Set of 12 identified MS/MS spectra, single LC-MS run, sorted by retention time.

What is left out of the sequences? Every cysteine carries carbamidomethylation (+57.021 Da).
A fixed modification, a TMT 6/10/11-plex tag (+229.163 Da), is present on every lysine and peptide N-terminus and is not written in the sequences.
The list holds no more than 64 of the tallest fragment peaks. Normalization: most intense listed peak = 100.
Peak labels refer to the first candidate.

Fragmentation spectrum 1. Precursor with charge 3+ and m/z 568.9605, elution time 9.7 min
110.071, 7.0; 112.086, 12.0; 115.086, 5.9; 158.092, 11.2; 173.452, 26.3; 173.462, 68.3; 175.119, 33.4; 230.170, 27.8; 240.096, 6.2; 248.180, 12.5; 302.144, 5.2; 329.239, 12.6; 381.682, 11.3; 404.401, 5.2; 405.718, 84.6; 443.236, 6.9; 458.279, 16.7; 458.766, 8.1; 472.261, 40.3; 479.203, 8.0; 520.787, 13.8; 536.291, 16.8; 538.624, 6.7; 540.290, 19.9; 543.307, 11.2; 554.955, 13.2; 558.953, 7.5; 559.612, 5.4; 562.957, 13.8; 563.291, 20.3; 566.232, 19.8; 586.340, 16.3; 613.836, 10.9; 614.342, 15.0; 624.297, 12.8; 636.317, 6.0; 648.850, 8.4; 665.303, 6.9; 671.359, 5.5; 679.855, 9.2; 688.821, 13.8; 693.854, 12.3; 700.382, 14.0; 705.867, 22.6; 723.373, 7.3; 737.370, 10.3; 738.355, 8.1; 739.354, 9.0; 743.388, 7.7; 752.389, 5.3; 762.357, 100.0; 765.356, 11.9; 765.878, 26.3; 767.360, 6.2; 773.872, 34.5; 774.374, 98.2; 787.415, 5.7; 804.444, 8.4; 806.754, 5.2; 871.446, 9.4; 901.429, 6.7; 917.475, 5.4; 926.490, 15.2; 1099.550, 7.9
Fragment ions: 112.086 [immonium R-NH3] | 158.092 [y1-NH3] | 175.119 [y1] | 230.170 [whole tag] | 302.144 [y3-NH3] | 329.239 [b1] | 381.682 [y7++] | 458.279 [b2] | 472.261 [b6++] | 479.203 [y4] | 520.787 [b7++] | 562.957 [prec-H2O+++] | 563.291 [prec-H2O+++ isotope] | 566.232 [y5] | 586.340 [b3] | 613.836 [b9++] | 614.342 [b9++ isotope] | 624.297 [y11++] | 665.303 [y6] | 688.821 [y12++] | 693.854 [b10++] | 700.382 [b4] | 737.370 [b11++] | 762.357 [y7] | 765.878 [b12++] | 787.415 [b5] | 901.429 [y8-NH3] | 926.490 [b6-NH3]
Likeliest peptide: VEQNSRPVSCSGR
Confidence: 0.99
Alternatives: -

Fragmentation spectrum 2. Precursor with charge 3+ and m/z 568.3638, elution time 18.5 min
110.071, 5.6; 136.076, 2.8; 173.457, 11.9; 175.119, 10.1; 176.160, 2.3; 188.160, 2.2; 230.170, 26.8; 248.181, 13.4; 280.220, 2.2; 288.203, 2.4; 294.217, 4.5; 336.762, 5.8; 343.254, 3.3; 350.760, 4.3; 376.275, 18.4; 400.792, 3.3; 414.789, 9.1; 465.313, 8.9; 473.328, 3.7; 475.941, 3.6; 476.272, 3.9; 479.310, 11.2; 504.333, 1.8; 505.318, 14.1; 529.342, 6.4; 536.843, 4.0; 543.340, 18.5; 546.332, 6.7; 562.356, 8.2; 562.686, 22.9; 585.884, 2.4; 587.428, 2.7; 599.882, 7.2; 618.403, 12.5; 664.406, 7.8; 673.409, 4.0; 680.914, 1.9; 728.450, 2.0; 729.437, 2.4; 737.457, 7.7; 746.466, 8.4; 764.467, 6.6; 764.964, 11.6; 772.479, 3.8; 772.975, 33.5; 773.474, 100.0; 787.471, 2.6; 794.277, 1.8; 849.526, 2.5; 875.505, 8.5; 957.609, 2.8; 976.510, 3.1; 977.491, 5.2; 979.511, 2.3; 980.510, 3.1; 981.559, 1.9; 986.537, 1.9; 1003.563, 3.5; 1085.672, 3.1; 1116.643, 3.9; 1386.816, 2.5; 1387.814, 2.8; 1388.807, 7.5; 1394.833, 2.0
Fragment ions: 230.170 [whole tag] | 294.217 [b1++] | 350.760 [b2++] | 376.275 [y1] | 414.789 [b3++] | 479.310 [b4++] | 505.318 [y2] | 543.340 [b5++] | 562.356 [prec-H2O+++] | 562.686 [prec-NH3+++] | 587.428 [b1] | 599.882 [b6++] | 618.403 [y3] | 664.406 [b7++] | 728.450 [y4-H2O] | 729.437 [y4-NH3] | 746.466 [y4] | 875.505 [y5] | 957.609 [b4] | 986.537 [y6-NH3] | 1003.563 [y6] | 1085.672 [b5] | 1116.643 [y7]
Likeliest peptide: KLQEQLEK
Confidence: 0.99
Alternatives: -

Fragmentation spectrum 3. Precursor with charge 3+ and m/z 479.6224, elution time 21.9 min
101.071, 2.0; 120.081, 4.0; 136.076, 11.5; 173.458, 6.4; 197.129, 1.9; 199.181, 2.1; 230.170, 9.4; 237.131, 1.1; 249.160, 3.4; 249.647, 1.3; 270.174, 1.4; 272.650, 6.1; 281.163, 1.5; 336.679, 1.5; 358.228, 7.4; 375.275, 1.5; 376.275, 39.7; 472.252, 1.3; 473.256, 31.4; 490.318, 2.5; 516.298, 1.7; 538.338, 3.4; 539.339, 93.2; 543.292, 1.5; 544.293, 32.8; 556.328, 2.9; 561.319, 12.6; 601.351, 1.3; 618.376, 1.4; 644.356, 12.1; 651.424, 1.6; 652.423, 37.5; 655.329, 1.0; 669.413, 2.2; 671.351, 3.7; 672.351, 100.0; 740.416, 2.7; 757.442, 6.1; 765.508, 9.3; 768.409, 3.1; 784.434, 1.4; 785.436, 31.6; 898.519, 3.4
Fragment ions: 101.071 [immonium Q] | 136.076 [immonium Y] | 230.170 [whole tag] | 270.174 [y2++] | 358.228 [b1] | 376.275 [y1] | 473.256 [b2] | 516.298 [a3] | 539.339 [y2] | 544.293 [b3] | 644.356 [a4] | 652.423 [y3] | 655.329 [b4-NH3] | 672.351 [b4] | 757.442 [a5] | 765.508 [y4] | 768.409 [b5-NH3] | 785.436 [b5] | 898.519 [b6]
Likeliest peptide: QDAQILYK
Confidence: 0.99
Alternatives: -

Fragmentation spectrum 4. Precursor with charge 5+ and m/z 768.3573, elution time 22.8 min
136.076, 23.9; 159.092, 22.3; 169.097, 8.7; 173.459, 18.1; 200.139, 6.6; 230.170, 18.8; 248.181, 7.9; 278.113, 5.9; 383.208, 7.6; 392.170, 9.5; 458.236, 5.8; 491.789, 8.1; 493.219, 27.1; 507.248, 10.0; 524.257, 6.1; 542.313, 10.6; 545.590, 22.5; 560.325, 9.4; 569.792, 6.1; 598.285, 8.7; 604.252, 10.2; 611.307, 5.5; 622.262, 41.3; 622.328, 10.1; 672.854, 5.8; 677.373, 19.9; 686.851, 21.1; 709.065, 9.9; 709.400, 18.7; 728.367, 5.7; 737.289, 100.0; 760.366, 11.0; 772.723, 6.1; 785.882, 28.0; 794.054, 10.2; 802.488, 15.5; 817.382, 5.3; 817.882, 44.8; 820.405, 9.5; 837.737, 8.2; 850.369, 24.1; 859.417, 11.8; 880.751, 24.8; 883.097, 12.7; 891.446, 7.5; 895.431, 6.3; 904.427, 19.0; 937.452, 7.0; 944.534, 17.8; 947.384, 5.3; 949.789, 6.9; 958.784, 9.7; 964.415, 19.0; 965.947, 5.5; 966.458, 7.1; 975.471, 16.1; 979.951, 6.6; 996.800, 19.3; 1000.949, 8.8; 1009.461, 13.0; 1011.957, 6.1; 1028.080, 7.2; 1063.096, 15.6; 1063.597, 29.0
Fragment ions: 136.076 [immonium Y] | 159.092 [immonium W] | 230.170 [whole tag] | 278.113 [internal YN] | 392.170 [y3] | 458.236 [b7+++] | 491.789 [b4++] | 493.219 [y4] | 507.248 [b8+++] | 542.313 [b5++] | 545.590 [b9+++] | 560.325 [internal SDK] | 604.252 [y5-H2O] | 622.262 [y5] | 622.328 [b6++] | 686.851 [b7++] | 737.289 [y6] | 760.366 [b8++] | 794.054 [b13+++] | 817.882 [b9++] | 837.737 [b14+++] | 850.369 [y7] | 880.751 [b15+++] | 904.427 [b16+++] | 947.384 [y8-NH3] | 958.784 [b17+++] | 964.415 [y8] | 965.947 [y14++] | 996.800 [b18+++] | 1000.949 [y15-NH3++] | 1009.461 [y15++] | 1011.957 [b12++]
Likeliest peptide: EHKETCEM(ox)DWSDKMEAYNIDETCGR
Confidence: 0.99
Alternatives: -

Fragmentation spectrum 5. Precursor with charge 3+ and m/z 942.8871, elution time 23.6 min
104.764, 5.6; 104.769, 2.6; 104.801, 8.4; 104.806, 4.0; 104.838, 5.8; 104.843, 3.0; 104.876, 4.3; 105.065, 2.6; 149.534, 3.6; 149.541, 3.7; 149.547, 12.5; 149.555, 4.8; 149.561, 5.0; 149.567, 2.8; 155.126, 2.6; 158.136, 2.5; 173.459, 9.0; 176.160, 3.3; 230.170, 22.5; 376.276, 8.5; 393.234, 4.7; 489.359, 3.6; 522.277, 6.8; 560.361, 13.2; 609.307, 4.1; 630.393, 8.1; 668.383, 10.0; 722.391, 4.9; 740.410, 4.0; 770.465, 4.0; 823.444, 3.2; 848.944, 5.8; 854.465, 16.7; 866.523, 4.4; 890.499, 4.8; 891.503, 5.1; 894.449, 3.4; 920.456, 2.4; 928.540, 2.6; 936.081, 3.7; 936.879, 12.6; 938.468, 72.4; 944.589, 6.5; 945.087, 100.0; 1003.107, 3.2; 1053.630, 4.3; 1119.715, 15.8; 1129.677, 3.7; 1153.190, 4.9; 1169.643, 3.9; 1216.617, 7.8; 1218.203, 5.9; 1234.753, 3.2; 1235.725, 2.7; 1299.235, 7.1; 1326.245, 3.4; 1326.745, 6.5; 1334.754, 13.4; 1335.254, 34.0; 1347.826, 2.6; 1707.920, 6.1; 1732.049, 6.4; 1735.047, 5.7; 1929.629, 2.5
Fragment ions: 230.170 [whole tag] | 376.276 [y1] | 393.234 [b1] | 489.359 [y2] | 522.277 [b2] | 560.361 [y6++] | 609.307 [b3] | 722.391 [b4] | 740.410 [b9++] | 770.465 [internal PSKLD] | 823.444 [b5] | 854.465 [b11++] | 920.456 [b6-H2O] | 936.081 [y11-H2O++] | 936.879 [prec-H2O+++] | 938.468 [b6] | 945.087 [y11++] | 1119.715 [y6] | 1153.190 [y15++] | 1169.643 [b15++] | 1234.753 [y7] | 1347.826 [y8] | 1707.920 [b11]
Likeliest peptide: YESLTDPSKLDSGKELK
Confidence: 0.90
Alternatives: -

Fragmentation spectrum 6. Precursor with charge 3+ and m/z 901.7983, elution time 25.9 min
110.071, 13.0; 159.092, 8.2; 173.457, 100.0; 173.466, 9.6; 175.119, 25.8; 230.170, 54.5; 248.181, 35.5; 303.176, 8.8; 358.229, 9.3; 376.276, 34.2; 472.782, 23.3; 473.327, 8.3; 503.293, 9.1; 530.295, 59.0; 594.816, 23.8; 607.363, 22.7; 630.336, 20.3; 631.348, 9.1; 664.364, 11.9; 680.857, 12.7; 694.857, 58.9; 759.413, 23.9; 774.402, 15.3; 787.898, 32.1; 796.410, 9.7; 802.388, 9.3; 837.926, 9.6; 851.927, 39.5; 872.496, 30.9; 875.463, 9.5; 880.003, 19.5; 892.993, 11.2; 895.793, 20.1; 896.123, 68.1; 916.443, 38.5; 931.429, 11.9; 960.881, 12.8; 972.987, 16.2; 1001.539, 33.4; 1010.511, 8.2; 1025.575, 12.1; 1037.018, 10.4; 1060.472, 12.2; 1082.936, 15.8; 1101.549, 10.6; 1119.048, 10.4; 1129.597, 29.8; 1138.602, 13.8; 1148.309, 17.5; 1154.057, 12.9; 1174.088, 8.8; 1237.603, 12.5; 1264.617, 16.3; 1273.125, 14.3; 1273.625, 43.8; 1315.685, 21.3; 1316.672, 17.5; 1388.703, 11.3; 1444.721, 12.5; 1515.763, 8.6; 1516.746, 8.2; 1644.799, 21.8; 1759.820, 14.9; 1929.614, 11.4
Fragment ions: 159.092 [immonium W] | 175.119 [y1] | 230.170 [whole tag] | 303.176 [y2] | 358.229 [b1] | 472.782 [b4++] | 503.293 [y4] | 530.295 [b5++] | 594.816 [b6++] | 630.336 [b7++] | 631.348 [y5] | 694.857 [b8++] | 759.413 [y6] | 787.898 [b9++] | 851.927 [b10++] | 872.496 [y7] | 895.793 [prec-H2O+++] | 896.123 [prec-NH3+++] | 916.443 [b11++] | 972.987 [b12++] | 1001.539 [y8] | 1037.018 [b13++] | 1129.597 [y9] | 1315.685 [y10] | 1388.703 [b8] | 1444.721 [y11] | 1515.763 [y12] | 1644.799 [y13] | 1759.820 [y14]
Likeliest peptide: QNKDDEAEWQELQQSIQR
Confidence: 0.99
Alternatives: -

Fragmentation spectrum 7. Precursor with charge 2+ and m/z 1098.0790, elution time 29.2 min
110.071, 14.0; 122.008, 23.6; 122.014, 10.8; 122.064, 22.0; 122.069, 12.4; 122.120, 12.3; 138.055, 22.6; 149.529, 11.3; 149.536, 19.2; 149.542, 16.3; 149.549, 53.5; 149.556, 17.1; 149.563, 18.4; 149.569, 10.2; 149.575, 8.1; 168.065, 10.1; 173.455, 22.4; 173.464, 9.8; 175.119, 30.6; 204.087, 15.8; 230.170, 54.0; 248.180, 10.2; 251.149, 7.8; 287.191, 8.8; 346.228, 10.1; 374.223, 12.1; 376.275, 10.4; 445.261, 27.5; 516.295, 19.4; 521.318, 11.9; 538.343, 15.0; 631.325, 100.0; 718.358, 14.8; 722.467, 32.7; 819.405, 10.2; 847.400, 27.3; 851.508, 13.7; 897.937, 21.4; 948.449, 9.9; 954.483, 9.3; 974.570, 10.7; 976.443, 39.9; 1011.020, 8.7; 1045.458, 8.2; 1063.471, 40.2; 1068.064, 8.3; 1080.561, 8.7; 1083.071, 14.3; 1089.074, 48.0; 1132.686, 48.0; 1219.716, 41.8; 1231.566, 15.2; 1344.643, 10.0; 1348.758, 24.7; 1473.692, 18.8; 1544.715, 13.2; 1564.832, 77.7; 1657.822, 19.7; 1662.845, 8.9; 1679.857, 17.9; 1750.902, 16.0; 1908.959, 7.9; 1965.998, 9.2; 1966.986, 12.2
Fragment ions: 110.071 [immonium H] | 175.119 [y1] | 230.170 [whole tag] | 251.149 [internal IH] | 287.191 [b1] | 346.228 [a2] | 374.223 [b2] | 445.261 [b3] | 516.295 [b4] | 521.318 [y4-NH3] | 538.343 [y4] | 631.325 [b5] | 718.358 [b6] | 722.467 [y6] | 819.405 [a7] | 847.400 [b7] | 851.508 [y7] | 897.937 [b16++] | 948.449 [a8] | 954.483 [b17++] | 976.443 [b8] | 1011.020 [b18++] | 1045.458 [b9-H2O] | 1063.471 [b9] | 1089.074 [prec-H2O++] | 1132.686 [y10] | 1219.716 [y11] | 1231.566 [b11] | 1344.643 [b12] | 1348.758 [y12] | 1473.692 [b13] | 1544.715 [b14] | 1564.832 [y14] | 1657.822 [b15] | 1662.845 [y15-NH3] | 1679.857 [y15] | 1750.902 [y16] | 1908.959 [y18]
Likeliest peptide: GSAADSEESPAIEAIHLLR
Confidence: 0.99
Alternatives: -

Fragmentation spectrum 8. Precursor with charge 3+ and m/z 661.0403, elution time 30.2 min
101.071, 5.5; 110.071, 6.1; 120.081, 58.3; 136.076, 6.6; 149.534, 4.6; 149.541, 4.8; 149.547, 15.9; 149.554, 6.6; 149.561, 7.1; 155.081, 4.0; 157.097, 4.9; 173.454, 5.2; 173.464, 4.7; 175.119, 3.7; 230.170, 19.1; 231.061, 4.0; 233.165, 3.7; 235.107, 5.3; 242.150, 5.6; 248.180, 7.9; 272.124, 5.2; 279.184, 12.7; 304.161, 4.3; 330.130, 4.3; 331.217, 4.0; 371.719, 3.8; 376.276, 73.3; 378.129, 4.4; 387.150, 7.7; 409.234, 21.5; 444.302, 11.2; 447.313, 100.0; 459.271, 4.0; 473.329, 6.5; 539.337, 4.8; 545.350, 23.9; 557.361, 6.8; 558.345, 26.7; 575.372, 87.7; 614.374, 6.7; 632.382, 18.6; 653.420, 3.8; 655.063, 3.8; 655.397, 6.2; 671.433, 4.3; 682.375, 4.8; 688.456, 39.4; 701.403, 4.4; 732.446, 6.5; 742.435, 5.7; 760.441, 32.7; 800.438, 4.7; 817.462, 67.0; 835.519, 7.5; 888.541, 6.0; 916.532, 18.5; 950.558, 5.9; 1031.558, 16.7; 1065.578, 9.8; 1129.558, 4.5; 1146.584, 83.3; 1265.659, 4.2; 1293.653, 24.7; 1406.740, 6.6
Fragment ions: 101.071 [immonium Q] | 120.081 [immonium F] | 157.097 [internal GV] | 230.170 [whole tag] | 231.061 [internal DD] | 242.150 [internal LQ] | 272.124 [internal GVD] | 330.130 [internal VDD] | 331.217 [b1] | 376.276 [y1] | 378.129 [internal DDF] | 387.150 [internal GVDD] | 444.302 [b2] | 447.313 [y2] | 545.350 [b3] | 557.361 [y3-H2O] | 558.345 [y3-NH3] | 575.372 [y3] | 614.374 [b4-H2O] | 632.382 [b4] | 671.433 [y4-NH3] | 688.456 [y4] | 732.446 [a5] | 742.435 [b5-H2O] | 760.441 [b5] | 800.438 [b6-NH3] | 817.462 [b6] | 835.519 [y5] | 888.541 [a7] | 916.532 [b7] | 950.558 [y6] | 1031.558 [b8] | 1065.578 [y7] | 1129.558 [b9-NH3] | 1146.584 [b9] | 1265.659 [a10] | 1293.653 [b10] | 1406.740 [b11]
Likeliest peptide: TLTSQGVDDFLQAK
Confidence: 0.99
Alternatives: -

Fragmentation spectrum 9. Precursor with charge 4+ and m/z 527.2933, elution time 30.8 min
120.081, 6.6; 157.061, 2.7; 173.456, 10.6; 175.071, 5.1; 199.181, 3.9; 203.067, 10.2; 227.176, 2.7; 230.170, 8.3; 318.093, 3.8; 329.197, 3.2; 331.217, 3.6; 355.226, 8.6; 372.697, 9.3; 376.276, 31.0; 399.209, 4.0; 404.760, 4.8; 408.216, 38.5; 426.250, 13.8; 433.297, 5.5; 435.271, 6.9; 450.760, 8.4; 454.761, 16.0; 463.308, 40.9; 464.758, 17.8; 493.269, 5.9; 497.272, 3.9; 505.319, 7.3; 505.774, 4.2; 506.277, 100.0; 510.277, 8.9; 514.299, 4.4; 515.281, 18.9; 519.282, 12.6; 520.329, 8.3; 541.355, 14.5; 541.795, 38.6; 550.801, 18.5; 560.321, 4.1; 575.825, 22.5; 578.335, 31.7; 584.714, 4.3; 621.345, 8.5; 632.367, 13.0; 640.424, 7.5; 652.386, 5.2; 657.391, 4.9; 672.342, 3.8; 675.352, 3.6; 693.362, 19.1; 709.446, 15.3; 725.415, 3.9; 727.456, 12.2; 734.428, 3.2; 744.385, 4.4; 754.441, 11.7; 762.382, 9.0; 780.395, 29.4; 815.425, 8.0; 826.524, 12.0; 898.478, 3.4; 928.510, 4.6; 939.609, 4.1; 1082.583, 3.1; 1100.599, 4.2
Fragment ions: 120.081 [immonium F] | 175.071 [internal SD-CO] | 199.181 [internal LL-CO] | 203.067 [internal SD] | 227.176 [internal LL] | 230.170 [whole tag] | 318.093 [internal SDD] | 372.697 [b4++] | 376.276 [y1] | 399.209 [b5-H2O++] | 408.216 [b5++] | 463.308 [y2] | 464.758 [b6++] | 506.277 [b7-H2O++] | 514.299 [b2] | 515.281 [b7++] | 541.795 [b8-H2O++] | 550.801 [b8++] | 560.321 [y3-H2O] | 578.335 [y3] | 675.352 [y4-H2O] | 693.362 [y4] | 744.385 [b4] | 762.382 [y5-H2O] | 780.395 [y5] | 815.425 [b5] | 928.510 [b6] | 1082.583 [b8-H2O] | 1100.599 [b8]
Likeliest peptide: FHTEALTALLSDDSK
Confidence: 0.99
Alternatives: -

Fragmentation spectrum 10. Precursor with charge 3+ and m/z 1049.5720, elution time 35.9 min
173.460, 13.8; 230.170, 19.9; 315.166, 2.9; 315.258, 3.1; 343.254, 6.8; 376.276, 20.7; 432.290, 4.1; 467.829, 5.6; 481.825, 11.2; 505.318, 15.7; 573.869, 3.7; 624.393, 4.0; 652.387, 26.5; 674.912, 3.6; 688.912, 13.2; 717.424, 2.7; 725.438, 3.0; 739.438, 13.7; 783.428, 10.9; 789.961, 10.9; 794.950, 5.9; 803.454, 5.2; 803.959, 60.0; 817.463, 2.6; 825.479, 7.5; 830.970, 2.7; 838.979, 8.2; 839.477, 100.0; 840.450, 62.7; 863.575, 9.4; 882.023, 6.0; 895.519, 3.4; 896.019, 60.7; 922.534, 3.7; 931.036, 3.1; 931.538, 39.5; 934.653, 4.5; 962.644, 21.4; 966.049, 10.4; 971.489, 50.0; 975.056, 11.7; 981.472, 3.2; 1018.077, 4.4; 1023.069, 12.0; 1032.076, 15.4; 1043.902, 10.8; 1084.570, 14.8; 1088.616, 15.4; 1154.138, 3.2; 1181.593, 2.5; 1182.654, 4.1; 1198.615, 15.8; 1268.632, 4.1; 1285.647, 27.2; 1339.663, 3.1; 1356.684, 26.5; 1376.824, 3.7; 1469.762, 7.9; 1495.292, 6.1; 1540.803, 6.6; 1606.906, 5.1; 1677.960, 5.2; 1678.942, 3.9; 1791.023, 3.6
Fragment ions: 230.170 [whole tag] | 315.166 [internal SNL] | 315.258 [a1] | 343.254 [b1] | 376.276 [y1] | 432.290 [b3++] | 481.825 [b4++] | 505.318 [y2] | 573.869 [b6++] | 624.393 [b7++] | 652.387 [y3] | 688.912 [b8++] | 739.438 [b9++] | 783.428 [y4] | 794.950 [b10-H2O++] | 803.959 [b10++] | 830.970 [b11-NH3++] | 839.477 [b11++] | 840.450 [y5] | 863.575 [b3] | 896.019 [b12++] | 922.534 [b13-H2O++] | 931.538 [b13++] | 934.653 [a4] | 962.644 [b4] | 966.049 [b14-H2O++] | 971.489 [y6] | 975.056 [b14++] | 1023.069 [b15-H2O++] | 1032.076 [b15++] | 1043.902 [prec-NH3+++] | 1084.570 [y7] | 1088.616 [b16++] | 1154.138 [b17++] | 1181.593 [y8-NH3] | 1182.654 [b18++] | 1198.615 [y8] | 1268.632 [y9-NH3] | 1285.647 [y9] | 1339.663 [y10-NH3] | 1356.684 [y10] | 1376.824 [b8] | 1469.762 [y11] | 1540.803 [y12] | 1606.906 [b10] | 1677.960 [b11] | 1791.023 [b12]
Likeliest peptide: IYKVPSTETEALASNLMGMFEK
Confidence: 0.99
Alternatives: -

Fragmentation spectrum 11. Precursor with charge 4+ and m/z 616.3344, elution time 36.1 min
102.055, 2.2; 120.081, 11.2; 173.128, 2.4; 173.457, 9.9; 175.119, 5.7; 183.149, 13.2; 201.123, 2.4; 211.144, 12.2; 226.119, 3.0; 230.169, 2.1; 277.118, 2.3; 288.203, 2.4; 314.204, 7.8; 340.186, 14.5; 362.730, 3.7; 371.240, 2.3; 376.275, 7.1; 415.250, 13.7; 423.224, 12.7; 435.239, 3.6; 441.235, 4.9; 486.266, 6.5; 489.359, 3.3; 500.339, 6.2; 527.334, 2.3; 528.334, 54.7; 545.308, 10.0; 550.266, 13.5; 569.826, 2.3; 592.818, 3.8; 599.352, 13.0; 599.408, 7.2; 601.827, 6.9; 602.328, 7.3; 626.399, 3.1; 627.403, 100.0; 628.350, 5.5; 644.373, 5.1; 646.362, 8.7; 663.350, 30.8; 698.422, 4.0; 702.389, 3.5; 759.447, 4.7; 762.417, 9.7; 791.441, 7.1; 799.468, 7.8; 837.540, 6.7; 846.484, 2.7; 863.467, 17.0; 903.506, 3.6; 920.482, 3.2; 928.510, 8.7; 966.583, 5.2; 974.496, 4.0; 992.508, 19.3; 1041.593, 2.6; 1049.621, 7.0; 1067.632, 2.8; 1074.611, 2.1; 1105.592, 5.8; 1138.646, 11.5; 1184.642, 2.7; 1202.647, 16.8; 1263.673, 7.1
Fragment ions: 102.055 [immonium E] | 120.081 [immonium F] | 175.119 [y1] | 230.169 [whole tag] | 288.203 [y2] | 545.308 [b3] | 628.350 [b4-H2O] | 644.373 [y5] | 646.362 [b4] | 759.447 [b5] | 791.441 [y6] | 846.484 [b6] | 903.506 [b7] | 920.482 [y7] | 1263.673 [y10]
Likeliest peptide: DTVTISGPQAPVFEFVEQLR
Confidence: 0.90
Alternatives: -

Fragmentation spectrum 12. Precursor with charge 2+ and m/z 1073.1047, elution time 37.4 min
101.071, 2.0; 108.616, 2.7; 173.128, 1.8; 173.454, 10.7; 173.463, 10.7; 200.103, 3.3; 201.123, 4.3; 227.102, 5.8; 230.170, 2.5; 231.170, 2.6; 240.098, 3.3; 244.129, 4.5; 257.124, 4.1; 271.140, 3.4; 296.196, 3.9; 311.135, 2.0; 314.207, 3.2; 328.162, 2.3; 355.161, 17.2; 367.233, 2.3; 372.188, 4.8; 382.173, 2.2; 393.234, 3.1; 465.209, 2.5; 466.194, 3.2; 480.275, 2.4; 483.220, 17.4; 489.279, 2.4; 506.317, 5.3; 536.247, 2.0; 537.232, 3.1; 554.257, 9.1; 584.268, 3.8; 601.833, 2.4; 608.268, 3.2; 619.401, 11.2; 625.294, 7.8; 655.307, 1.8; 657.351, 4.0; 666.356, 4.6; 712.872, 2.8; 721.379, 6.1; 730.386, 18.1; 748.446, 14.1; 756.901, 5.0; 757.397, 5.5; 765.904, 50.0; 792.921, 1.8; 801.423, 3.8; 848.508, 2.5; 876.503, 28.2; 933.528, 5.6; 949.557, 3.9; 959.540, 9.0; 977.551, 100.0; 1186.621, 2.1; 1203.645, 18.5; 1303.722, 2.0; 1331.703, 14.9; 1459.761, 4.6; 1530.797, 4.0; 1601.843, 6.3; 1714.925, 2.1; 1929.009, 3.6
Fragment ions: 101.071 [immonium Q] | 173.128 [internal LS-CO] | 200.103 [internal QA] | 201.123 [internal LS] | 227.102 [internal PE] | 230.170 [whole tag] | 231.170 [y2] | 257.124 [internal QQ] | 271.140 [internal QAA] | 296.196 [internal ILS-H2O] | 314.207 [internal ILS] | 328.162 [internal QQA] | 355.161 [internal PEQ] | 393.234 [b1] | 483.220 [internal PEQQ] | 506.317 [b2] | 554.257 [internal PEQQA] | 619.401 [b3] | 625.294 [internal PEQQAA] | 748.446 [b4] | 848.508 [a5] | 876.503 [b5] | 949.557 [a6] | 959.540 [b6-H2O] | 977.551 [b6] | 1186.621 [b8-NH3] | 1203.645 [b8] | 1331.703 [b9] | 1459.761 [b10] | 1530.797 [b11] | 1601.843 [b12] | 1714.925 [b13]
Likeliest peptide: YLLEQTPEQQAAILSLV
Confidence: 0.99
Alternatives: -

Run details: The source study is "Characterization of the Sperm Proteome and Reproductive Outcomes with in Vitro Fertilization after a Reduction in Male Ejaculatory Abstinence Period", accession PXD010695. The specimen is from Homo sapiens. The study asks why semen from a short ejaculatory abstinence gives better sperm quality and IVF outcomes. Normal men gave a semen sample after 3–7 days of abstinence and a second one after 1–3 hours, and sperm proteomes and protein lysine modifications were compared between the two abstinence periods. Conditions of this sample: material: sperm from semen; clinical group: normal. The proteins were cleaved with trypsin. These are HCD spectra acquired on Orbitrap Fusion.